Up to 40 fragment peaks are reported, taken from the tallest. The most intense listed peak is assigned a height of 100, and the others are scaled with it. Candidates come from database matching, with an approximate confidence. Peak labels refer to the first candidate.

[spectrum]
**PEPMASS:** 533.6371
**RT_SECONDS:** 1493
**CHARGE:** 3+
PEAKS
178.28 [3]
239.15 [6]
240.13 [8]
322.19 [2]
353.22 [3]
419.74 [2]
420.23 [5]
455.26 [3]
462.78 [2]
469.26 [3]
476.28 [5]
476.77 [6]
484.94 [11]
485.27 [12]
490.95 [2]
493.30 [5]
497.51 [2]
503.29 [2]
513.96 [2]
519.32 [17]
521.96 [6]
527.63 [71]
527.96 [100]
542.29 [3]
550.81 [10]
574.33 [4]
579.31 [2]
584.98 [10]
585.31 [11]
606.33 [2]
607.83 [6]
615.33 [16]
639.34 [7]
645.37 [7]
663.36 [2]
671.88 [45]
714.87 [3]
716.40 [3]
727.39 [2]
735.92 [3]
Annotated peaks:
239.15  b2-H2O
240.13  b2-NH3
353.22  b3-NH3
469.26  b8-NH3^2
490.95  y13^3
493.30  y9^2
503.29  y4
527.63  p-H2O^3
527.96  p-NH3^3
550.81  y10^2
574.33  y5
606.33  y11-H2O^2
615.33  y11^2
645.37  y6
663.36  y12-NH3^2
671.88  y12^2
716.40  y7
735.92  y13^2
Top candidate: QKLEDRLAAAAREK
P(correct): 0.99
Modifications: none
Formula: C67H119N23O22
Monoisotopic mass: 1597.8900 Da
Mass error: -0.3 ppm
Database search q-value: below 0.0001
Neutral mass: 1597.889 Da
Order not fixed by the main ion series: R6-L7, A11-K14

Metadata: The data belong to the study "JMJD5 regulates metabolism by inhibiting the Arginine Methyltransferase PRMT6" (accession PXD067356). The study covers Homo sapiens and Mus musculus. Recorded for this sample: genotype: JMJD5 catalytically dead mutant. The proteins underwent trypsin digestion. Measured on Orbitrap Fusion Lumos (HCD).